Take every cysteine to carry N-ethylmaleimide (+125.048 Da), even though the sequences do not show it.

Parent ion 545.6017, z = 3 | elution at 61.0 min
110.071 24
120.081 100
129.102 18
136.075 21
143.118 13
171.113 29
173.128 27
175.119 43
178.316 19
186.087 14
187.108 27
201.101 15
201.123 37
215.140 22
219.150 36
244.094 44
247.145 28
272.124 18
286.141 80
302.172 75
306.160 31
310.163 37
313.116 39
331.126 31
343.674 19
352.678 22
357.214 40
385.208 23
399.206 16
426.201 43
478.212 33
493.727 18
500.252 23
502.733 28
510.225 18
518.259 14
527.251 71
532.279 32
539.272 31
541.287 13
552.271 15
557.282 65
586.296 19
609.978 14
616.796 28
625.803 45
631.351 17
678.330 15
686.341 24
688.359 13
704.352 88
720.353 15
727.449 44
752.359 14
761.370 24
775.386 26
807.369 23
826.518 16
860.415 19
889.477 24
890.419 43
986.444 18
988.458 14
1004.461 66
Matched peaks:
120.08: imm(F)
704.35: y6
286.14: b3
1004.46: y9
557.28: y5
625.80: y11²⁺
175.12: y1
890.42: y8
357.21: a4
310.16: y2-H2O
219.15: int(VF-CO)
532.28: b5
539.27: y5-H2O
171.11: b2
616.80: y11-H2O²⁺
502.73: y9²⁺
247.15: int(VF)
775.39: y7
110.07: imm(H)
686.34: y6-H2O
761.37: y14²⁺
385.21: b4
500.25: y4
352.68: y6²⁺
860.42: b8
343.67: y6-H2O²⁺
493.73: y9-H2O²⁺
986.44: y9-H2O
272.12: int(GDV)
631.35: b6
399.21: y3
552.27: y10²⁺
752.36: y14-H2O²⁺
143.12: a2
Candidates:
  LGDVFVNDAFGTAH[Oxidation]R (prob. 75%)

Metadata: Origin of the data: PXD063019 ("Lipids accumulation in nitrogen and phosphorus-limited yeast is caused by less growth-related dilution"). The study's record names Yarrowia lipolytica and Rhodotorula toruloides. Cryomilled cells lysed in SDS, reduced, NEM-alkylated, methanol-chloroform precipitated, UPS2 spiked, LysC/trypsin digested, medium-pH reverse-phase fractionated into 24 fractions; label-free DDA on nLC-1200 with Orbitrap Fusion Lumos, 90-min gradient. Sample conditions: strain: IFO0880; material: cells; method: label-free data-dependent acquisition, Orbitrap Fusion Lumos. Digestion of the proteins employed trypsin. The peptide ions were fragmented by HCD.